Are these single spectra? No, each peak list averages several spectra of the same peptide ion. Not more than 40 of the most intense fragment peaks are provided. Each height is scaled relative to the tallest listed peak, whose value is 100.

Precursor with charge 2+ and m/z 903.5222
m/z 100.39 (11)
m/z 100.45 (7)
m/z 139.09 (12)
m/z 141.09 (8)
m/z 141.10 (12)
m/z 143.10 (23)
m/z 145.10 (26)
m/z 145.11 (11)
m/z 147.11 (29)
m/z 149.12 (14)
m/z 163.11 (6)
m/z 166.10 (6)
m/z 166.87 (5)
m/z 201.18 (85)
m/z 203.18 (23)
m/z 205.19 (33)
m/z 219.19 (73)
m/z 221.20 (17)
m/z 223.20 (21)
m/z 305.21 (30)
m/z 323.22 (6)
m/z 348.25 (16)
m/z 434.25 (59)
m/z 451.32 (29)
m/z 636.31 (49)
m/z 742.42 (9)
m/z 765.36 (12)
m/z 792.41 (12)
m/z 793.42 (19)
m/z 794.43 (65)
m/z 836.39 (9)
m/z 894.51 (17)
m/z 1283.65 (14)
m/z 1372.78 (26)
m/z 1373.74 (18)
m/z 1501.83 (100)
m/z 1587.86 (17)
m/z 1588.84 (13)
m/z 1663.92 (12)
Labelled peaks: y1 at 451.32, y7 at 1372.78, b1 at 434.25, b3 at 636.31, b4 at 765.36, b5 at 836.39, precursor-18(2+) at 894.51, cleaved tag at 305.21
Peptide matches:
  (+304.21)-ESDEASK(+304.21)K(+304.21), 99%
Mods: an iTRAQ 8-plex tag on the N-terminus, an iTRAQ 8-plex tag on K7 and an iTRAQ 8-plex tag on K8; Elemental formula: C56[13C]21H132N19[15N]3O26; Bonds covered: 5 of 7; Order not shown by the fragments: S2-D3, S6-K7

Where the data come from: The sample was sourced from Escherichia coli. Fragmented by HCD.